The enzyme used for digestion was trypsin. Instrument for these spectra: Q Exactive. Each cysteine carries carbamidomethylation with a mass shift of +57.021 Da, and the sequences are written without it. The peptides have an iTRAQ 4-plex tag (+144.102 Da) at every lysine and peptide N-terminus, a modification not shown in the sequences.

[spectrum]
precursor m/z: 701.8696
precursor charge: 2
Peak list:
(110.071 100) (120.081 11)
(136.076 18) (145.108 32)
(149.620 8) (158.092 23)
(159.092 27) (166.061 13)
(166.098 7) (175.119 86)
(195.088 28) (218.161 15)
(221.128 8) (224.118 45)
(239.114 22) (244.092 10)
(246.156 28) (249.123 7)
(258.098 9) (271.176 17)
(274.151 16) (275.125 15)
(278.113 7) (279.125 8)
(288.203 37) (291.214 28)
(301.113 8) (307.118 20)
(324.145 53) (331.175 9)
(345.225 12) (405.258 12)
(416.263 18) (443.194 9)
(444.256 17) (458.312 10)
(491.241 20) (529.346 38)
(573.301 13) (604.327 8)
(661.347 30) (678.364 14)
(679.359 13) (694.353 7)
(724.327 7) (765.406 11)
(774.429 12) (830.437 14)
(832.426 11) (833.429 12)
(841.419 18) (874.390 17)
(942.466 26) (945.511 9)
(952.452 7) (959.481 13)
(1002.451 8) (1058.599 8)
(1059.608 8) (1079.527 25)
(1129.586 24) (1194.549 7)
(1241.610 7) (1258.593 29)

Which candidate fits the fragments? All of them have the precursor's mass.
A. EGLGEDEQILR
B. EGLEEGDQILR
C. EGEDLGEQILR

EGLEEGDQILR (B). b and y ions matched: 10 for A, 12 for B and 8 for C.

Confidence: 0.99
Peak annotations: 175.119: y1, 288.203: y2, 529.346: y4, 830.437: y7, 959.481: y8, 1129.586: y10, 274.151: b1, 331.175: b2, 444.256: b3, 573.301: b4, 874.390: b7, 1002.451: b8, 158.092: y1-NH3, 271.176: y2-NH3, 246.156: a1, 416.263: a3, 301.113: internal GDQ, 145.108: intact tag